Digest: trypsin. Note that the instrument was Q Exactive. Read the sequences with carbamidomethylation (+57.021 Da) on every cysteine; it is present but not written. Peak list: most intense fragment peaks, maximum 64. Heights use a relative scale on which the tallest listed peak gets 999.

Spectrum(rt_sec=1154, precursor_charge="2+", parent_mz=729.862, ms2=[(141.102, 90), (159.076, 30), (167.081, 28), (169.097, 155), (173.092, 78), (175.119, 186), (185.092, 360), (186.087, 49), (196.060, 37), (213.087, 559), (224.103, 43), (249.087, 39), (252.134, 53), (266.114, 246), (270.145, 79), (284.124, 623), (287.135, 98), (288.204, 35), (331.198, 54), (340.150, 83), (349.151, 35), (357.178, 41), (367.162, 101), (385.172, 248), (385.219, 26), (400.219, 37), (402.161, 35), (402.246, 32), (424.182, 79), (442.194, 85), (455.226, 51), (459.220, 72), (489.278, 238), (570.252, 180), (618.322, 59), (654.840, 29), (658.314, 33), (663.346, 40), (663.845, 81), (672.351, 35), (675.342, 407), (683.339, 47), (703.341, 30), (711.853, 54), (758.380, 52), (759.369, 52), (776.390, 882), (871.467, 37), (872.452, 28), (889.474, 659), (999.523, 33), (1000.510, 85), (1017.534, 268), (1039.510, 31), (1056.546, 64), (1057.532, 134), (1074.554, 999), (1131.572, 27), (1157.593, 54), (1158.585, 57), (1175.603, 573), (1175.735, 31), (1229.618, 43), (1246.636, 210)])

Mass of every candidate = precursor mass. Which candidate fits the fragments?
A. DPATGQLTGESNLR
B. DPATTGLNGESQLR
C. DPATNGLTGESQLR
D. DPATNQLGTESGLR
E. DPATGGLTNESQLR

DPATGQLTGESNLR (A). Counting the matched b and y ions gives 19 for A, 9 for B, 9 for C, 9 for D and 11 for E.

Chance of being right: 0.99
Identified fragments: {"175.119": "y1", "288.204": "y2", "402.246": "y3", "489.278": "y4", "618.322": "y5", "675.342": "y6", "776.390": "y7", "889.474": "y8", "1017.534": "y9", "1074.554": "y10", "1175.603": "y11", "1246.636": "y12", "672.351": "y13 2+", "213.087": "b2", "284.124": "b3", "385.172": "b4", "442.194": "b5", "570.252": "b6", "683.339": "b7", "385.219": "y3-NH3", "658.314": "y6-NH3", "758.380": "y7-H2O", "759.369": "y7-NH3", "871.467": "y8-H2O", "872.452": "y8-NH3", "999.523": "y9-H2O", "1000.510": "y9-NH3", "1056.546": "y10-H2O", "1057.532": "y10-NH3", "1157.593": "y11-H2O", "1158.585": "y11-NH3", "1229.618": "y12-NH3", "663.346": "y13-H2O 2+", "266.114": "b3-H2O", "367.162": "b4-H2O", "424.182": "b5-H2O", "185.092": "a2", "357.178": "a4", "141.102": "internal PA-CO", "159.076": "internal TG", "169.097": "internal PA", "173.092": "internal AT", "186.087": "internal GQ", "252.134": "internal PAT-H2O", "270.145": "internal PAT", "287.135": "internal TGQ", "400.219": "internal TGQL", "455.226": "internal PATGQ"}